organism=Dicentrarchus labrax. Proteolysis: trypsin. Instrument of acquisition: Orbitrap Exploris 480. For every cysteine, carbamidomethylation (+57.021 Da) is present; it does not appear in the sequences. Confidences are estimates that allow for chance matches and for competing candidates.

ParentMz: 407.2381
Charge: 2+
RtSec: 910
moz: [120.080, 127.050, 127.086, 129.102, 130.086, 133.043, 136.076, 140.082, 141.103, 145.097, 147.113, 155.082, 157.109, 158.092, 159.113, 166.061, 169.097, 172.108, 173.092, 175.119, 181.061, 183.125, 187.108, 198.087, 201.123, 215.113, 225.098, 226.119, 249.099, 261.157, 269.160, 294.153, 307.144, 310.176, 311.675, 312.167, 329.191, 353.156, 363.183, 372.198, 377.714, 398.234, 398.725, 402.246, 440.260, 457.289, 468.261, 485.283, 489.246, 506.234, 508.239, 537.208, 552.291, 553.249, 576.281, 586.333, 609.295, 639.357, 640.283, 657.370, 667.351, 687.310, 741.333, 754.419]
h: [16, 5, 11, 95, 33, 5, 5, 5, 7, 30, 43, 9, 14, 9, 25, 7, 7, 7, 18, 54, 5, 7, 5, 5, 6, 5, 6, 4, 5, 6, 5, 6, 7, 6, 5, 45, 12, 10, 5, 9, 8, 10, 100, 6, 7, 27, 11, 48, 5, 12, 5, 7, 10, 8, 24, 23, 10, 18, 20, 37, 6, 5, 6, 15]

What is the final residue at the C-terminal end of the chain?
Arginine, i.e. R.

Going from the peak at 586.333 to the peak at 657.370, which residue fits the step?
The distance between the peaks is 71.037, which fits the residue mass of alanine (A), 71.037.

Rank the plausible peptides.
{"RASGIPGR": "98%"}

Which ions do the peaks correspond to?
mz,ion
398.73,precursor-NH3^2
175.12,y1
485.28,b5
312.17,y3-NH3
657.37,y7
457.29,a5
586.33,y6
639.36,b7
157.11,y1-H2O
329.19,y3
468.26,b5-NH3
398.23,precursor-H2O^2
158.09,y1-NH3
372.20,b4
215.11,y2-NH3